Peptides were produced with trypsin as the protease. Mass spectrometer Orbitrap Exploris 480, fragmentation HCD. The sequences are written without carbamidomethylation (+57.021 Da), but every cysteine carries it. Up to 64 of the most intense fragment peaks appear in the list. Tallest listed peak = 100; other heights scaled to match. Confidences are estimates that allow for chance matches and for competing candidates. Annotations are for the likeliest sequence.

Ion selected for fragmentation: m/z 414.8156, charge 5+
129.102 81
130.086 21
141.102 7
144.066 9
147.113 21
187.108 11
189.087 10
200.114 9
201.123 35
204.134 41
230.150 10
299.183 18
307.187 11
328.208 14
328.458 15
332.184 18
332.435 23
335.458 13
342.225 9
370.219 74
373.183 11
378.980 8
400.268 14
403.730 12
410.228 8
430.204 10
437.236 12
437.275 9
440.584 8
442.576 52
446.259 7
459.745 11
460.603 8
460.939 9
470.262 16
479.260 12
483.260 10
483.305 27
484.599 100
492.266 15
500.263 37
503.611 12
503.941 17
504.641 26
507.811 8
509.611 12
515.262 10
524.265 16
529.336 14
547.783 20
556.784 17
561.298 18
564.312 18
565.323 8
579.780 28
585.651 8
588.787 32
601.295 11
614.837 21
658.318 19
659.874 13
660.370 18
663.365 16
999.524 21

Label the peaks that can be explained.
- 147.11: y1
- 561.30: y4
- 660.37: y5
- 999.52: y8
- 500.26: y8++
- 564.31: y9++
- 614.84: y10++
- 410.23: y10+++
- 663.37: y11++
- 442.58: y11+++
- 601.30: b5
- 658.32: b6
- 129.10: y1-H2O
- 130.09: y1-NH3
- 201.12: a2
- 373.18: int. RTD
- 430.20: int. RTDG

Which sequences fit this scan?
1. DLRTDGSPTKPNQVEREK, 0.99

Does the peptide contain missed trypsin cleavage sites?
2 (after R3 and R16).

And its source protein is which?
Remodeling and spacing factor 1-like (LOC113497447, A0A7E5VXF6), residues 1500 to 1517.